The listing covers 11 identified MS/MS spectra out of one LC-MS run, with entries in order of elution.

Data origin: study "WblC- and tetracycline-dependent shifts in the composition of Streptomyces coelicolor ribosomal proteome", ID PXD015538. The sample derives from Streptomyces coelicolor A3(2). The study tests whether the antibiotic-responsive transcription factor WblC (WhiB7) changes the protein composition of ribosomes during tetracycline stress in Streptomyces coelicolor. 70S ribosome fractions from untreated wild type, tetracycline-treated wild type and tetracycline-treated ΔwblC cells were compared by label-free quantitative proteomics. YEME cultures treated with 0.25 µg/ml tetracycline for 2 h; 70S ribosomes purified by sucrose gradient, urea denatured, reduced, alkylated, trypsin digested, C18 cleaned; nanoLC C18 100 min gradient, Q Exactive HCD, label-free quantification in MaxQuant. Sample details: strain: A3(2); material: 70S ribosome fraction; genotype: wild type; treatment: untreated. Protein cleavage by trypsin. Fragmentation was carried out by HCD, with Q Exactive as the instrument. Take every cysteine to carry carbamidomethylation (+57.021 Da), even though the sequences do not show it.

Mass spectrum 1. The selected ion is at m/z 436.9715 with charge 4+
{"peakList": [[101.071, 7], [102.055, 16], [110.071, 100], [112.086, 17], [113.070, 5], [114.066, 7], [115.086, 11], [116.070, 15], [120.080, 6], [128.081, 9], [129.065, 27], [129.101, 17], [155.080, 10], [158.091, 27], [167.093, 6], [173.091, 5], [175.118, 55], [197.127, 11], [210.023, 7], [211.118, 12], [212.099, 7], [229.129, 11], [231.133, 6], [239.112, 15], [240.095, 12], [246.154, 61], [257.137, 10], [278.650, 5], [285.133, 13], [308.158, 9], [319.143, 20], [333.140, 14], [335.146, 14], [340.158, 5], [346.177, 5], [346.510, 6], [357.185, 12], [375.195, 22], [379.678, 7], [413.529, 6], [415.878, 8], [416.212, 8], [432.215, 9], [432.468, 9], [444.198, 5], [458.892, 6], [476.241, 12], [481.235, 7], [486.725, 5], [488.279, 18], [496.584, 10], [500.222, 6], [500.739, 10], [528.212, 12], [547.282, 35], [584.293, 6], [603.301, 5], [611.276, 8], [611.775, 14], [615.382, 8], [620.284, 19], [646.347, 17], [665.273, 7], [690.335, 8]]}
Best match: QQIEQRRDSDLEAR with an M+1 precursor (very high)
Explained intensity: 41% | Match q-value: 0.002 | Protein: DNA-directed RNA polymerase subunit beta' (rpoC, Q8CJT1) | Residues the ladder does not order: Q5-R6, R7-D8
Fragment assignments: {"a1": 101.07, "immonium E": 102.06, "immonium R-NH3": 112.09, "y1-NH3": 158.09, "y1": 175.12, "a2": 229.13, "b2-H2O": 239.11, "b2-NH3": 240.10, "y2": 246.15, "y3-H2O": 357.19, "y3": 375.20, "y10+++": 415.88, "y10+++ iso1": 416.21, "prec-H2O++++": 432.22, "prec-NH3++++": 432.47, "y11+++": 458.89, "y8++": 481.24, "y4": 488.28, "y12+++": 496.58, "y5": 603.30, "b10-NH3++": 620.28, "y6": 690.34}

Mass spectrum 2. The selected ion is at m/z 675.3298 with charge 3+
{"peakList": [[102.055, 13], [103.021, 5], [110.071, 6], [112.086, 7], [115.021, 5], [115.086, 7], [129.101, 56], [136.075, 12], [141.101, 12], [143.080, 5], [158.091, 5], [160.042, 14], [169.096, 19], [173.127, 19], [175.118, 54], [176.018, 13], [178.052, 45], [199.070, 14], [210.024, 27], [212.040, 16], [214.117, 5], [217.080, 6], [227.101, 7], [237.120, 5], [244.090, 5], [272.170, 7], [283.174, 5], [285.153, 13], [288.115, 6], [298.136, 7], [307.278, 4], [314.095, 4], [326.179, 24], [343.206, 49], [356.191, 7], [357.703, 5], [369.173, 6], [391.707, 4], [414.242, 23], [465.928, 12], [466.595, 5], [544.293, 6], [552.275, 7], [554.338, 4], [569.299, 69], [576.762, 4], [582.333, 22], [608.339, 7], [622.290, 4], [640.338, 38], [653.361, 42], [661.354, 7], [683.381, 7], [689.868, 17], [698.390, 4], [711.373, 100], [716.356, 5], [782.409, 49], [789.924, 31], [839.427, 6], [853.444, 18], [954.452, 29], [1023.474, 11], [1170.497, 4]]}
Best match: RVSAPAEAGDSEAAAAPEPAR with an M+1 precursor (very high)
Explained intensity: 63% | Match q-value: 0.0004 | Protein: Ribonuclease E (SCO2599, Q9L1H8) | Residues the ladder does not order: R1-S3, P5-A6, S11-E12, P17-A20
Fragment assignments: {"immonium E": 102.06, "immonium R-NH3": 112.09, "AA-CO internal": 115.09, "AP-CO internal": 141.10, "AA internal": 143.08, "y1-NH3": 158.09, "AP internal": 169.10, "y1": 175.12, "SE-H2O internal": 199.07, "AAA internal": 214.12, "SE internal": 217.08, "PE internal": 227.10, "AGD internal": 244.09, "y5++": 285.15, "SEA internal": 288.12, "PAE internal": 298.14, "b3-NH3": 326.18, "b3": 343.21, "b7++": 356.19, "APAE internal": 369.17, "b8++": 391.71, "b4": 414.24, "y5-NH3": 552.28, "a6": 554.34, "y5": 569.30, "b12-H2O++": 576.76, "b6": 582.33, "y6": 640.34, "a7": 683.38, "b7": 711.37, "b8": 782.41, "b9": 839.43, "y9": 853.44, "b10": 954.45, "b11-H2O": 1023.47}

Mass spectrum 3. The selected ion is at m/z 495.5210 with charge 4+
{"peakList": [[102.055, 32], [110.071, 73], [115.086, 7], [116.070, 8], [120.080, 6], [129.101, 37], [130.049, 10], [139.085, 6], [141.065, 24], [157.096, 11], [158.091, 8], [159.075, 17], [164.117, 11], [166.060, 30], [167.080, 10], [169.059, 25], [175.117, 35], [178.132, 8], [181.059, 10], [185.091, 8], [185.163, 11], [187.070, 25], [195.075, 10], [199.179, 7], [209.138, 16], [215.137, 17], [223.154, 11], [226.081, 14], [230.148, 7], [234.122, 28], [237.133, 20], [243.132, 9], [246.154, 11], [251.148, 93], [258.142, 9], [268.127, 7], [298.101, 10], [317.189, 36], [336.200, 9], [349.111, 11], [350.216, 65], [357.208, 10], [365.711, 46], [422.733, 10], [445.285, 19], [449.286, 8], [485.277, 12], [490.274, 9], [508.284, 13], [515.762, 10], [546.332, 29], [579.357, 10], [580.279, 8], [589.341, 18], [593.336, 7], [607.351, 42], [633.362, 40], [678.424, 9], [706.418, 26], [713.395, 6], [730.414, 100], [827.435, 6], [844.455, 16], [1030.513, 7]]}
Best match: IHVVTGVIEGENPSTKAAR with an M+1 precursor (very high)
Explained intensity: 81% | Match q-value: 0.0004 | Protein: Large ribosomal subunit protein uL4 (rplD, Q9L0D9) | Residues the ladder does not order: I1-H2, T5-G6, G10-E11
Fragment assignments: {"immonium E": 102.06, "immonium H": 110.07, "GV-CO internal": 129.10, "TG-H2O internal": 141.07, "GV internal": 157.10, "y1-NH3": 158.09, "TG internal": 159.08, "PS-H2O internal": 167.08, "EG-H2O internal": 169.06, "y1": 175.12, "PS internal": 185.09, "EG internal": 187.07, "HV-CO internal": 209.14, "IE-CO internal": 215.14, "a2": 223.15, "TK internal": 230.15, "HV internal": 237.13, "IE internal": 243.13, "y2": 246.15, "b2": 251.15, "VTG internal": 258.14, "y3": 317.19, "HVV internal": 336.20, "b3": 350.22, "VVTG internal": 357.21, "y7++": 365.71, "y8++": 422.73, "y4": 445.29, "b4": 449.29, "y10++": 515.76, "y5": 546.33, "a6": 579.36, "y11++": 580.28, "b6-H2O": 589.34, "b6": 607.35, "y6": 633.36, "a7": 678.42, "b7": 706.42, "y7": 730.41, "y8-NH3": 827.44, "y8": 844.46, "y10": 1030.51}

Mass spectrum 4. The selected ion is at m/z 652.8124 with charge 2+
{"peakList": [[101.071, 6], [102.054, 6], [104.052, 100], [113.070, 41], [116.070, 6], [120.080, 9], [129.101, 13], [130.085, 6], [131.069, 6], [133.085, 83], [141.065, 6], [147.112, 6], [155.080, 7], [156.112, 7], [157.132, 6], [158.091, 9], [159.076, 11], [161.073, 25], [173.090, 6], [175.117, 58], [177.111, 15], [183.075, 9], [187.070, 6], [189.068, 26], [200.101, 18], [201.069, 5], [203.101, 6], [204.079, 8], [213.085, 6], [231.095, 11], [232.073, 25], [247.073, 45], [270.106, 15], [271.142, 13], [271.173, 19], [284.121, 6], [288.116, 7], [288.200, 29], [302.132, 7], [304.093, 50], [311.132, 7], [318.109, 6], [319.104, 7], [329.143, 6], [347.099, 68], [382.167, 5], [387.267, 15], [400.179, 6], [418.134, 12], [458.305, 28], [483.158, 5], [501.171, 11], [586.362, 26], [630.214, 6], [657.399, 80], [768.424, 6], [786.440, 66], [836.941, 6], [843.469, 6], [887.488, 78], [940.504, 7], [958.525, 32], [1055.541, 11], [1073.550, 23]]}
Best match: [Carbamyl]-GMDATEAQAVLR (high)
Error: -6.7 ppm | Explained intensity: 72% | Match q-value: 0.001 | Protein: Large ribosomal subunit protein uL22 (rplV, Q9L0D5) | Residues the ladder does not order: G1-M2
Fragment assignments: {"immonium Q": 101.07, "immonium E": 102.05, "immonium M": 104.05, "AT-H2O internal": 155.08, "y1-NH3": 158.09, "DA-CO internal": 159.08, "AT internal": 173.09, "y1": 175.12, "DA internal": 187.07, "AQ internal": 200.10, "TE-CO internal": 203.10, "a2": 204.08, "TE-H2O internal": 213.09, "TE internal": 231.10, "b2": 232.07, "MD internal": 247.07, "DAT-H2O internal": 270.11, "y2-NH3": 271.17, "ATE-H2O internal": 284.12, "DAT internal": 288.12, "y2": 288.20, "ATE internal": 302.13, "EAQ-H2O internal": 311.13, "MDA internal": 318.11, "a3": 319.10, "EAQ internal": 329.14, "b3": 347.10, "y3": 387.27, "EAQA internal": 400.18, "b4": 418.13, "y4": 458.31, "b5-H2O": 501.17, "y5": 586.36, "b6-H2O": 630.21, "y6": 657.40, "y7-H2O": 768.42, "y7": 786.44, "y8": 887.49, "y9": 958.53, "y10-H2O": 1055.54, "y10": 1073.55}

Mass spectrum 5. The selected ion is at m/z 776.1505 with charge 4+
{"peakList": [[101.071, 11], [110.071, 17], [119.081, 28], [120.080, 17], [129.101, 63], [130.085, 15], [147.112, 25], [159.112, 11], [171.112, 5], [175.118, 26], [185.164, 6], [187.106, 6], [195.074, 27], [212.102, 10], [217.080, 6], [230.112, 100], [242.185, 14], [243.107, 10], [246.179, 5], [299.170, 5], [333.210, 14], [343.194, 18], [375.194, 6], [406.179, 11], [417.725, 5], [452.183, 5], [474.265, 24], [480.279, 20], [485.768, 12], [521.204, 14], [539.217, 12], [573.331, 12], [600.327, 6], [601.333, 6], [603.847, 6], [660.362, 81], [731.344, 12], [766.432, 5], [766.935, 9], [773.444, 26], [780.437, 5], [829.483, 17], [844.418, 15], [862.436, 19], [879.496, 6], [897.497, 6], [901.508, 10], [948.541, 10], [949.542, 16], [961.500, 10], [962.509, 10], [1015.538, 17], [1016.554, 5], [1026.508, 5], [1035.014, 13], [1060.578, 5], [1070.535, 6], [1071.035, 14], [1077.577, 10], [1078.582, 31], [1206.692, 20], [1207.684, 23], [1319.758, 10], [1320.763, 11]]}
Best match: EQGHSPLLVACDLQRPNAVNQLSVVAER with an M+1 precursor (very high)
Explained intensity: 51% | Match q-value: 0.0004 | Protein: Signal recognition particle protein (ffh, O69874) | Residues the ladder does not order: E1-H4, P6-L8, C11-D12, L13-V19, A26-E27
Fragment assignments: {"immonium Q": 101.07, "immonium H": 110.07, "SV-CO internal": 159.11, "VA internal": 171.11, "y1": 175.12, "SV internal": 187.11, "PN internal": 212.10, "a2": 230.11, "NQ internal": 243.11, "y3": 375.19, "b4": 452.18, "y4": 474.27, "b5-H2O": 521.20, "b5": 539.22, "y5": 573.33, "y6": 660.36, "b7-H2O": 731.34, "y7": 773.44, "b8-H2O": 844.42, "b8": 862.44, "y16++": 897.50, "y8": 901.51, "b9": 961.50, "b9 iso1": 962.51, "y9": 1015.54, "y18-NH3++": 1026.51, "y18++": 1035.01, "y19++": 1070.54, "y19++ iso1": 1071.04}

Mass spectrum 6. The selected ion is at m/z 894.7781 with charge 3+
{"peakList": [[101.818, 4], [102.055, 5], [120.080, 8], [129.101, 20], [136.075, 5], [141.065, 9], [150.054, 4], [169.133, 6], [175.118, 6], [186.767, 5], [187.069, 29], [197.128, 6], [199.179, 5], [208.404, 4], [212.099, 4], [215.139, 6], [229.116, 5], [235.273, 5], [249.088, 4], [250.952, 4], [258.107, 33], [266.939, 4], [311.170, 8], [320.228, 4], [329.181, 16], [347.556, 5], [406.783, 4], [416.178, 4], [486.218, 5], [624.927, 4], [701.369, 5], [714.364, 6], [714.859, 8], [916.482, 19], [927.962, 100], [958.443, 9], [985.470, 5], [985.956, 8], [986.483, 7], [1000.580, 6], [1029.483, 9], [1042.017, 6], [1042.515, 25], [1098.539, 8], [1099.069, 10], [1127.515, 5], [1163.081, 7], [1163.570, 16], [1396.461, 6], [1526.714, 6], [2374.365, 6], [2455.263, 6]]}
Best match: ADAVEILDPSKDRIEAPCPFAGPGR with an M+1 precursor (very high)
Explained intensity: 53% | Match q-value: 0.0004 | Protein: Uncharacterized RNA methyltransferase SCO5901 (SCO5901, O54099) | Residues the ladder does not order: A1-D2, P9-D12, R13-E15, P17-C18, P19-G24
Fragment assignments: {"immonium E": 102.06, "immonium F": 120.08, "y1": 175.12, "b2": 187.07, "VE internal": 229.12, "b3": 258.11, "b5": 486.22, "y7": 701.37, "y13++": 714.36, "y13++ iso1": 714.86, "y17++": 927.96, "y9": 958.44, "y18++": 985.47, "y10": 1029.48, "y19++": 1042.02, "y19++ iso1": 1042.52, "y21++": 1163.08}

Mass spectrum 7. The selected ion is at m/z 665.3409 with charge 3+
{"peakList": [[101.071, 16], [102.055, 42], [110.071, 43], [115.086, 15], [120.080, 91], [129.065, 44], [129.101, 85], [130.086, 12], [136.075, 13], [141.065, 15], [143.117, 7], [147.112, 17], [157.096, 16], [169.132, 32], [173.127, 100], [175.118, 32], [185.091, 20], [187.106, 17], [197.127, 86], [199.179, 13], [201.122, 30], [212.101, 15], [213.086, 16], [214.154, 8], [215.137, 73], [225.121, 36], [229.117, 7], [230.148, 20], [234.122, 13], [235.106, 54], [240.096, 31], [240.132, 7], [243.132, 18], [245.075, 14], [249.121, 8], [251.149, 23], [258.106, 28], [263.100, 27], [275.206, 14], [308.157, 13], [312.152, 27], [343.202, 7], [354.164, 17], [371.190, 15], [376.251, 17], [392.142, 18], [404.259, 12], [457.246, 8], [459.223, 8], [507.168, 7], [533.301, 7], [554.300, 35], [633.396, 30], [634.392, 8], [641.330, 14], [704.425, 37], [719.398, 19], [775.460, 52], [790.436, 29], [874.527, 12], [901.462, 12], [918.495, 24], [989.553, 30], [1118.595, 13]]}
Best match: ELEQIDFEDVAASGLTKK with an M+1 precursor (very high)
Explained intensity: 38% | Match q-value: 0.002 | Protein: Small ribosomal subunit protein uS2 (rpsB, O31212) | Residues the ladder does not order: E1-L2, E3-F7, A12-L15
Fragment assignments: {"immonium Q": 101.07, "a1": 102.06, "immonium F": 120.08, "y1-H2O": 129.10, "y1-NH3": 130.09, "y1": 147.11, "a2": 215.14, "b2-H2O": 225.12, "b2": 243.13, "y2": 275.21, "b3-H2O": 354.16, "LEQ internal": 371.19, "y3": 376.25, "DFE internal": 392.14, "DFED internal": 507.17, "y7": 704.43, "y8": 775.46, "y9": 874.53, "y10": 989.55, "y11": 1118.60}

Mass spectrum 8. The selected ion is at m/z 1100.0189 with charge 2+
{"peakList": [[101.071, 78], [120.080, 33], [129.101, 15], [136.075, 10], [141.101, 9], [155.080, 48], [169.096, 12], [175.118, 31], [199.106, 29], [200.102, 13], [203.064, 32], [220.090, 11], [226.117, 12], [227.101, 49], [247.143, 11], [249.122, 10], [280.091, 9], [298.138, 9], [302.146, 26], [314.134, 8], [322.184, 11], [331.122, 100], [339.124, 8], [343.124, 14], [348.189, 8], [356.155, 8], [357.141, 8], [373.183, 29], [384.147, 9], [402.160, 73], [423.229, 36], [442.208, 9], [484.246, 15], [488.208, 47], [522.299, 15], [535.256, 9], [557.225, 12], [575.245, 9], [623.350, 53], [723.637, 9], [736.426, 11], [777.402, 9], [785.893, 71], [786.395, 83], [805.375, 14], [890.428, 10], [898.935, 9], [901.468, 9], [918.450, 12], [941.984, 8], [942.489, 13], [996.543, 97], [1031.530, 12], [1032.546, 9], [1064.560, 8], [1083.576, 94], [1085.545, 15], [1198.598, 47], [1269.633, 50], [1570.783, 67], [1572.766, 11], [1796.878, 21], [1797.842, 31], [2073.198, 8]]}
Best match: SDQAPEPGFADSPYITVTFR with an M+1 precursor (very high)
Explained intensity: 81% | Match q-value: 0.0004 | Protein: Succinate dehydrogenase iron-sulfur subunit (dhsB, Q9KZ91) | Residues the ladder does not order: S1-D2, P5-E6, P7-F9, P13-Y14
Fragment assignments: {"immonium Q": 101.07, "immonium F": 120.08, "immonium Y": 136.08, "AP-CO internal": 141.10, "PG internal": 155.08, "AP internal": 169.10, "y1": 175.12, "PE-CO internal": 199.11, "QA internal": 200.10, "b2": 203.06, "PE internal": 227.10, "TF internal": 249.12, "APE internal": 298.14, "PGF internal": 302.15, "y2": 322.18, "b3": 331.12, "VTF internal": 348.19, "PGFA internal": 373.18, "b4-H2O": 384.15, "b4": 402.16, "y3": 423.23, "PGFAD internal": 488.21, "y4": 522.30, "PGFADS internal": 575.25, "y5": 623.35, "y6": 736.43, "y14++": 785.89, "y14++ iso1": 786.40, "y16-NH3++": 890.43, "y16++": 898.94, "y8": 996.54, "y9": 1083.58, "y10": 1198.60, "y11": 1269.63, "y14": 1570.78, "y16": 1796.88}

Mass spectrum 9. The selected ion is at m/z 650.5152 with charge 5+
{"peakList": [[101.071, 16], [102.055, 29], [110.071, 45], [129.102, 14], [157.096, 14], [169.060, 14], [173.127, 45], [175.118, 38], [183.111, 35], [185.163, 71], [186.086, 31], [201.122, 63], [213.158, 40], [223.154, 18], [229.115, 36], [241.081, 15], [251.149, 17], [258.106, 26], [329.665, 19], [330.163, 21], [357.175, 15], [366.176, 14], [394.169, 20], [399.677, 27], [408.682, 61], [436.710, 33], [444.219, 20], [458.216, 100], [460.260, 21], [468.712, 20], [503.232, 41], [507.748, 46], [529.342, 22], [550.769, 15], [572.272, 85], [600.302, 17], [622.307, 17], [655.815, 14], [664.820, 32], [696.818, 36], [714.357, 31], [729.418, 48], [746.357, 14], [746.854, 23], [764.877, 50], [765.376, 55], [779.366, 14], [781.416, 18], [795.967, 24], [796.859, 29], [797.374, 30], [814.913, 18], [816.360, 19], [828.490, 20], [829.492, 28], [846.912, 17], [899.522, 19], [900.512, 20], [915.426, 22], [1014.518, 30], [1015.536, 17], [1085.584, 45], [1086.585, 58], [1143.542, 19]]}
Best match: HIDHPSEVVEVGQEVTVEVLDVDM[Oxidation]DRER with an M+1 precursor (high)
Explained intensity: 44% | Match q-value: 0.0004 | Protein: Small ribosomal subunit protein bS1 (rpsA, Q9S2K5) | Residues the ladder does not order: H1-I2, P5-E7, V11-Q13, E14-T16, E18-D21, V22-D25, R26-E27
Fragment assignments: {"immonium Q": 101.07, "immonium E": 102.06, "immonium H": 110.07, "y1": 175.12, "a2": 223.15, "b2": 251.15, "EVT internal": 330.16, "QEV internal": 357.18, "b3": 366.18, "b7-H2O++": 399.68, "b7++": 408.68, "y7-CH4SO++": 436.71, "b8++": 458.22, "y3": 460.26, "y7++": 468.71, "b4": 503.23, "b9++": 507.75, "b10++": 572.27, "y11-CH4SO++": 664.82, "y11++": 696.82, "b13++": 714.36, "y12++": 746.36, "y12++ iso1": 746.85, "b7": 816.36, "b8": 915.43, "b10": 1143.54}

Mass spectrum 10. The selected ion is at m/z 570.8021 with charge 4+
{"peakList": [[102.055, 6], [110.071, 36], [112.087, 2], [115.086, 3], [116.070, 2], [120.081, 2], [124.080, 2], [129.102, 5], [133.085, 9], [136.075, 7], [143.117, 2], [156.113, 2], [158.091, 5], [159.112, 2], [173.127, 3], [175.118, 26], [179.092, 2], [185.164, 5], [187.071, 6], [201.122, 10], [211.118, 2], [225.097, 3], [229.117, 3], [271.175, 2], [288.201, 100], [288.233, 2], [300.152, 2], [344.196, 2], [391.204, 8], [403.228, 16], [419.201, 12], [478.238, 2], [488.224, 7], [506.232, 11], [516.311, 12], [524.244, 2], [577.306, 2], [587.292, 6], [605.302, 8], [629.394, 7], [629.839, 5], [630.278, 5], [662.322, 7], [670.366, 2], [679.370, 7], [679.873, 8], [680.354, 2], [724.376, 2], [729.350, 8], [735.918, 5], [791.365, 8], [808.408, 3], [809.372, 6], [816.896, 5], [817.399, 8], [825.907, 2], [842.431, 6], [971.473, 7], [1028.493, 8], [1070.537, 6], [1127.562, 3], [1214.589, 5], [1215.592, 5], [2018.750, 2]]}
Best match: EGIHSVGELVARSEADLLDIR with an M+1 precursor (very high)
Explained intensity: 71% | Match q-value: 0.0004 | Protein: DNA-directed RNA polymerase subunit alpha (rpoA, P60312) | Residues the ladder does not order: E1-G2, H4-S5, V6-E8, A11-D16
Fragment assignments: {"a1": 102.06, "immonium H": 110.07, "immonium R-NH3": 112.09, "y1-NH3": 158.09, "y1": 175.12, "b2": 187.07, "DL-CO internal": 201.12, "HS internal": 225.10, "DL internal": 229.12, "y2-NH3": 271.18, "y2": 288.20, "b3": 300.15, "y3": 403.23, "b4-H2O": 419.20, "b5-H2O": 506.23, "y4": 516.31, "b5": 524.24, "b6-H2O": 605.30, "y5": 629.39, "y11++": 629.84, "b7-H2O": 662.32, "y12-H2O++": 670.37, "y12++": 679.37, "y12++ iso1": 679.87, "y13++": 735.92, "b8-H2O": 791.37, "b8": 809.37, "b16-H2O++": 816.90, "b16-NH3++": 817.40, "b16++": 825.91}

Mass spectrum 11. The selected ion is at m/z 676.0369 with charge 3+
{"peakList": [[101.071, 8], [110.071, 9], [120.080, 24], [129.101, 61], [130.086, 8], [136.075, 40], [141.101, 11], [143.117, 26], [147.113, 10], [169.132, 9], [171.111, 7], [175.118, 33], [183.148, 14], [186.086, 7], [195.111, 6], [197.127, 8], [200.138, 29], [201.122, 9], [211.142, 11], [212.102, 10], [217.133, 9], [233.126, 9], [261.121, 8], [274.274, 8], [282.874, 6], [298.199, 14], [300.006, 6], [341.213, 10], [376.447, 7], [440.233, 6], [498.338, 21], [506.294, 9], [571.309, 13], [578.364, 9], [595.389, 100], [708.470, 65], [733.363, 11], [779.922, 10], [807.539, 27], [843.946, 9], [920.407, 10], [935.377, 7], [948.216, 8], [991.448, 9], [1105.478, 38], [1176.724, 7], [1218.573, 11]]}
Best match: AVDERDAYANLVLPPLLR with an M+1 precursor (very high)
Explained intensity: 57% | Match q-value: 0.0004 | Protein: Conserved hypothetical Sun-family protein SCL6.29c (SCO1472, Q9L0Y7) | Residues the ladder does not order: A1-V2, D3-Y8, P15-L17
Fragment assignments: {"immonium Y": 136.08, "a2": 143.12, "b2": 171.11, "y1": 175.12, "LP-CO internal": 183.15, "AN internal": 186.09, "PP internal": 195.11, "LP internal": 211.14, "y5++": 298.20, "y4": 498.34, "y5-NH3": 578.36, "y5": 595.39, "y6": 708.47, "y7": 807.54, "b8": 920.41, "b9": 991.45, "b10": 1105.48, "b11": 1218.57}